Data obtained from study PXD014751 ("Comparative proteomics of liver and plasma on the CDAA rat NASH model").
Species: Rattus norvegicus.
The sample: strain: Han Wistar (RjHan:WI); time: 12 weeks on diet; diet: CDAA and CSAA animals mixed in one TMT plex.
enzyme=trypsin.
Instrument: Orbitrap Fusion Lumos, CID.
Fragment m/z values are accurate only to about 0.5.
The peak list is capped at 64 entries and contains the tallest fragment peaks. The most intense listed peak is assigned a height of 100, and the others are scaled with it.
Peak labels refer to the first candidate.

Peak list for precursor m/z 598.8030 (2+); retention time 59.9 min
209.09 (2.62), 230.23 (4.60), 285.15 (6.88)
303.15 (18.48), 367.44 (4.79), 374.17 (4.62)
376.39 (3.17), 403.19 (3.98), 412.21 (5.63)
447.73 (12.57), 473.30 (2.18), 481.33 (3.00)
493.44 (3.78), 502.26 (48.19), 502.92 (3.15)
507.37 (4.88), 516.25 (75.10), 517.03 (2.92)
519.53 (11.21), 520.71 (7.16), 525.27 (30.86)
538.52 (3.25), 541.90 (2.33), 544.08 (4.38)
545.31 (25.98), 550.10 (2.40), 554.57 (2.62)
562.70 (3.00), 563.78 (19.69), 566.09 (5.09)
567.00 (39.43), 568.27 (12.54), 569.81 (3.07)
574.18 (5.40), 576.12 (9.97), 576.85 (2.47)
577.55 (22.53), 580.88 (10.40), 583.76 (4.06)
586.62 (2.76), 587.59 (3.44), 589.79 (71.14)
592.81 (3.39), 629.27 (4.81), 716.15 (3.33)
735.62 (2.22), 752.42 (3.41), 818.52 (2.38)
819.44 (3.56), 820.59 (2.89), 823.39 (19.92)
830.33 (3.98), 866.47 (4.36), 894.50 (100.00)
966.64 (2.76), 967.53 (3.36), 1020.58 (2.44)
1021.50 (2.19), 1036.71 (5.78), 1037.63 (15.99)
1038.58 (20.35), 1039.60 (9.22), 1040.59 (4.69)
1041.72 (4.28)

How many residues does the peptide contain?
Its length is 9 residues.

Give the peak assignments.
894.50  b7
516.25  b8^2
589.79  precursor-H2O^2
823.39  b6
303.15  y2
447.73  b7^2
568.27  b3
285.15  y2-H2O
629.27  y6
374.17  y3
866.47  a7
830.33  y8
752.42  b5
481.33  b2

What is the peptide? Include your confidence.
(tmt)-HNSPSAAHF [99%]

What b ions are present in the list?
b2, b3, b5, b6, b7 and b8.

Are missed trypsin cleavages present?
It has none.

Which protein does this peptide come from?
Aminopeptidase-like 1 (Npepl1, A0A8I5Y6D5), residues 86 to 94.